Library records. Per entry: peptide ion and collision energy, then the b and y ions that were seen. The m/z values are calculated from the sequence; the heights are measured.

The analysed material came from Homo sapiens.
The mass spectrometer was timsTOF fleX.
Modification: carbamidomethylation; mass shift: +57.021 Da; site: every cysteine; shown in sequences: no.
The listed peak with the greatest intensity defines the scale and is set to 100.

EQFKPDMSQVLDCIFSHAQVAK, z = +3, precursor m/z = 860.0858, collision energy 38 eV
    mz:887.4734 ab:18 (y(8)+)
    mz:963.4241 ab:45 (b(8)+)
    mz:963.4423 ab:100 (b(16)++)
    mz:1000.5574 ab:37 (y(9)+)
    mz:1023.4928 ab:42 (y(18)++)
    mz:1087.5403 ab:16 (y(19)++)
    mz:1091.4827 ab:45 (b(9)+)
    mz:1216.5723 ab:19 (b(21)++)

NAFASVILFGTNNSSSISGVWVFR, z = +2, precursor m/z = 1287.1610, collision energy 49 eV
    mz:850.4570 ab:23 (y(7)+)
    mz:963.5298 ab:100 (b(9)+)
    mz:963.5411 ab:45 (y(8)+)
    mz:1020.5513 ab:29 (b(10)+)
    mz:1050.5731 ab:72 (y(9)+)
    mz:1121.5990 ab:37 (b(11)+)

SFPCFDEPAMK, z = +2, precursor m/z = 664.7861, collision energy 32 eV
    mz:837.3811 ab:12 (y(7)+)
    mz:980.3818 ab:14 (b(8)+)
    mz:997.4117 ab:100 (y(8)+)
    mz:1051.4189 ab:68 (b(9)+)
    mz:1094.4645 ab:72 (y(9)+)

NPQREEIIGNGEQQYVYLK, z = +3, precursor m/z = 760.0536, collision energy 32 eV
    mz:754.3478 ab:100 (b(6)+)
    mz:797.3844 ab:28 (b(14)++)
    mz:867.4319 ab:50 (b(7)+)
    mz:928.4503 ab:50 (b(16)++)
    mz:941.5091 ab:87 (y(7)+)
    mz:969.9996 ab:52 (y(16)++)
    mz:980.5160 ab:70 (b(8)+)
    mz:1009.9819 ab:47 (b(17)++)
    mz:1037.5375 ab:24 (b(9)+)
    mz:1066.5240 ab:31 (b(18)++)
    mz:1070.5516 ab:49 (y(8)+)
    mz:1127.5731 ab:39 (y(9)+)

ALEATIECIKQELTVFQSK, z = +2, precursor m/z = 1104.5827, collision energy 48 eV
    mz:888.4131 ab:100 (b(8)+)
    mz:951.5146 ab:19 (y(8)+)
    mz:1001.4972 ab:23 (b(9)+)
    mz:1079.5731 ab:47 (y(9)+)
    mz:1129.5922 ab:21 (b(10)+)

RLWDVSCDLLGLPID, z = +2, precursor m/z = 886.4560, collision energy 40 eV
    mz:855.4822 ab:31 (y(8)+)
    mz:917.4298 ab:86 (b(7)+)
    mz:1032.4568 ab:51 (b(8)+)
    mz:1102.5449 ab:100 (y(10)+)
    mz:1258.6249 ab:47 (b(10)+)

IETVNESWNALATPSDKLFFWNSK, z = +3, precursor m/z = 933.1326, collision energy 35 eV
    mz:919.9754 ab:89 (y(16)++)
    mz:985.4969 ab:74 (b(18)++)
    mz:1013.0151 ab:95 (y(17)++)
    mz:1056.5311 ab:100 (y(18)++)
    mz:1121.0524 ab:62 (y(19)++)
    mz:1144.5270 ab:65 (b(10)+)
    mz:1178.0739 ab:86 (y(20)++)

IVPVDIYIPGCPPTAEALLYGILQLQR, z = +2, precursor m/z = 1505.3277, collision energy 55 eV
    mz:913.5393 ab:89 (b(8)+)
    mz:990.5731 ab:23 (y(8)+)
    mz:1067.6135 ab:100 (b(10)+)
    mz:1103.6571 ab:23 (y(9)+)
    mz:1227.6442 ab:26 (b(11)+)

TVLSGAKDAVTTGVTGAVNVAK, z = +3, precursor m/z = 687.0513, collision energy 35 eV
    mz:601.3248 ab:32 (b(13)++)
    mz:843.4570 ab:33 (b(9)+)
    mz:858.5043 ab:71 (y(9)+)
    mz:915.5258 ab:44 (y(10)+)
    mz:921.5020 ab:45 (b(20)++)
    mz:930.0153 ab:63 (y(20)++)
    mz:942.5255 ab:100 (b(10)+)
    mz:979.5495 ab:32 (y(21)++)
    mz:1016.5735 ab:35 (y(11)+)
    mz:1043.5731 ab:23 (b(11)+)
    mz:1117.6212 ab:29 (y(12)+)
    mz:1144.6208 ab:9 (b(12)+)
    mz:1201.6423 ab:65 (b(13)+)

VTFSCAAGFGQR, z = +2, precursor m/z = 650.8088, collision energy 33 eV
    mz:635.3260 ab:43 (y(6)+)
    mz:866.3937 ab:30 (y(8)+)
    mz:941.4186 ab:66 (b(9)+)
    mz:953.4258 ab:100 (y(9)+)
    mz:1100.4941 ab:20 (y(10)+)

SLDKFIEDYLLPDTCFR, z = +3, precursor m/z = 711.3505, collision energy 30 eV
    mz:795.3454 ab:24 (y(6)+)
    mz:908.4294 ab:48 (y(7)+)
    mz:948.4673 ab:76 (b(8)+)
    mz:1021.5135 ab:95 (y(8)+)
    mz:1111.5306 ab:100 (b(9)+)
    mz:1224.6146 ab:57 (b(10)+)

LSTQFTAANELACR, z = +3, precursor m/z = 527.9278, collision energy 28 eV
    mz:519.2708 ab:72 (y(4)+)
    mz:691.3301 ab:58 (y(12)++)
    mz:820.4199 ab:18 (b(8)+)
    mz:833.3934 ab:100 (y(7)+)
    mz:904.4305 ab:46 (y(8)+)
    mz:934.4629 ab:66 (b(9)+)
    mz:1005.4782 ab:94 (y(9)+)
    mz:1063.5055 ab:77 (b(10)+)
    mz:1152.5466 ab:35 (y(10)+)
    mz:1247.6266 ab:30 (b(12)+)